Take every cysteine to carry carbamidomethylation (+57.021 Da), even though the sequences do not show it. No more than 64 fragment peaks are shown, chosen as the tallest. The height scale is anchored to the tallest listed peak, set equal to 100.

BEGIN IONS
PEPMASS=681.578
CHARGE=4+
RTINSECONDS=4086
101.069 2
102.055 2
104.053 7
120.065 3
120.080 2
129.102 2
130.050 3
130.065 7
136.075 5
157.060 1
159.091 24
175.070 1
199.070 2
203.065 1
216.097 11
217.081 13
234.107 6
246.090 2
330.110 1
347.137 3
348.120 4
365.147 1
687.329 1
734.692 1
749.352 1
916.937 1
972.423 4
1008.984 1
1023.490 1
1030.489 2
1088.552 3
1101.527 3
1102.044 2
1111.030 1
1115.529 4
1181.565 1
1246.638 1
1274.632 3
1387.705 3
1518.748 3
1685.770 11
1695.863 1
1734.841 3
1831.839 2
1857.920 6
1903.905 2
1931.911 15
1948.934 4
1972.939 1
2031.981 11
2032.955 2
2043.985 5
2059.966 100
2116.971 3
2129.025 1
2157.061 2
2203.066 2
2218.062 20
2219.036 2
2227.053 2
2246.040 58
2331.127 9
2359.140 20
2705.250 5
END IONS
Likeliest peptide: SDYSKYLDSRRAQDFVQWLMNT (prob. 90%)
Molecular formula: C120H179N33O38S
Cleavages seen: 10 of 21
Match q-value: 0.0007
Neutral mass: 2722.283 Da
Order not shown by the fragments: S1-D2, Y3-D8, S9-D14
Marked peaks: 101.069 imm Q, 102.055 y1-H2O, 104.053 imm M, 120.065 y1, 120.080 imm F, 136.075 imm Y, 159.091 imm W, 175.070 a2, 203.065 b2, 216.097 y2-H2O, 217.081 y2-NH3, 234.107 y2, 246.090 int. MN, 347.137 y3-H2O, 348.120 b3-H2O, 365.147 y3, 687.329 b17³⁺, 749.352 b18³⁺, 916.937 b15²⁺, 972.423 b8, 1030.489 b17²⁺, 1685.770 b14, 1734.841 y14-NH3, 1903.905 a16, 1931.911 b16, 2031.981 a17, 2059.966 b17, 2218.062 a18, 2246.040 b18, 2331.127 a19, 2359.140 b19

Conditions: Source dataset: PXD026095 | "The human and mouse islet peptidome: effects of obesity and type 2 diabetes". Species in the dataset: Homo sapiens and Mus musculus. No enzymatic digestion preceded the measurement of these peptides. MS used: Q Exactive.